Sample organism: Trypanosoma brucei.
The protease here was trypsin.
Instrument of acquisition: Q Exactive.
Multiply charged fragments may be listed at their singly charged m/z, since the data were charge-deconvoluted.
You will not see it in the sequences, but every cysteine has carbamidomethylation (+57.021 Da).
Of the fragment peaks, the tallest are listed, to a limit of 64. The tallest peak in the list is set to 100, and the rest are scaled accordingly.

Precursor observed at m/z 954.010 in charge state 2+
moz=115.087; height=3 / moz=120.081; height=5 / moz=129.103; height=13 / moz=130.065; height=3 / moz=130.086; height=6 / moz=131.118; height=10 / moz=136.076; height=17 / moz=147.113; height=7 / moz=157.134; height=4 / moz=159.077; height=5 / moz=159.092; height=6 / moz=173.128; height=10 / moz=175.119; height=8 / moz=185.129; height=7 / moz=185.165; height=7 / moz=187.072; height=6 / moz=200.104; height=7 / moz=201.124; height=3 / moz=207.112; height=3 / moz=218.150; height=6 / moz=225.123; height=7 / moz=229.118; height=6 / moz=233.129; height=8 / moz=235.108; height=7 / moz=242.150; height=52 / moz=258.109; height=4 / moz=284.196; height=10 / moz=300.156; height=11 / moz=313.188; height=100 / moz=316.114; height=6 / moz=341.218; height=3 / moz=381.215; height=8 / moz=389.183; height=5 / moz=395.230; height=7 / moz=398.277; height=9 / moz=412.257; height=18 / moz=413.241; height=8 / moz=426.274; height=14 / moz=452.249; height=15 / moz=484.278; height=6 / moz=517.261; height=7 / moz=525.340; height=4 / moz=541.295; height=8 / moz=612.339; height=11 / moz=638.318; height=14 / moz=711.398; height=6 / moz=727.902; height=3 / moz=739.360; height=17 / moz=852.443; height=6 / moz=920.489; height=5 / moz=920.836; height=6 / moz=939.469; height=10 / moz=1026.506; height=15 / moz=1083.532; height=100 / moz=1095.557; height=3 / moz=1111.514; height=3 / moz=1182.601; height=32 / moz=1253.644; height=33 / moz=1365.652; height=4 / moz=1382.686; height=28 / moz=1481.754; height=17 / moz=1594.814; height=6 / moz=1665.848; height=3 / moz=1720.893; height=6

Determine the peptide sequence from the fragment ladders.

Precursor: m/z 954.010; charge: 2+; neutral mass: 1906.005 Da.

y ladder, read from the C-terminal end, beginning with water plus a proton (19.018):
y1 147.113: +128.095 = K
y2 218.150: +71.037 = A
y3 381.215: +163.065 = Y
y4 452.249: +71.034 = A
y(n) 638.318: +186.069 = a gap that could be W, or A + D, or E + G
y(n) 739.360: +101.042 = T
y(n) 852.443: +113.083 = L/I
y(n) 939.469: +87.026 = S
y(n) 1026.506: +87.037 = S
y(n) 1083.532: +57.026 = G
y(n) 1182.601: +99.069 = V
y(n) 1253.644: +71.043 = A
y(n) 1382.686: +129.042 = E
y(n) 1481.754: +99.068 = V
End of the y ladder to MH+: 425.26 = an unread stretch

For the b series, read from the N-terminus and start from a proton (1.007):
b2 242.150: +241.143 = a gap that could be L/I + Q
b3 313.188: +71.038 = A
b4 426.274: +113.086 = L/I
b5 525.340: +99.066 = V

Together the steps give [241.143 Da]ALVEAVGSSLT[186.069 Da]AYAK, with each open stretch written as its mass. Read L as L or I.

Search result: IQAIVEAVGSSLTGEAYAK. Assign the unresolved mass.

241.143: IQ, 241.143 by calculation
186.069: GE, 186.064 by calculation
The peptide's calculated mass is 1906.005 Da.

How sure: 0.99
Annotated peaks: 129.103 = y1-18, 130.086 = y1-17, 136.076 = immonium Y, 147.113 = y1, 157.134 = AI-28 internal, 159.077 = TG internal, 185.129 = AI internal, 187.072 = GE internal, 200.104 = QA internal, 201.124 = y2-17, 207.112 = AY-28 internal, 218.150 = y2, 225.123 = b2-17, 229.118 = VE internal, 235.108 = AY internal, 242.150 = b2, 258.109 = GEA internal, 284.196 = AIV internal, 300.156 = VEA internal, 313.188 = b3, 381.215 = y3, 398.277 = a4, 412.257 = QAIV internal, 413.241 = AIVE internal, 426.274 = b4, 452.249 = y4, 525.340 = b5, 638.318 = y6, 739.360 = y7, 852.443 = y8, 939.469 = y9, 1026.506 = y10, 1083.532 = y11, 1182.601 = y12, 1253.644 = y13, 1365.652 = y14-17, 1382.686 = y14, 1481.754 = y15, 1594.814 = y16, 1665.848 = y17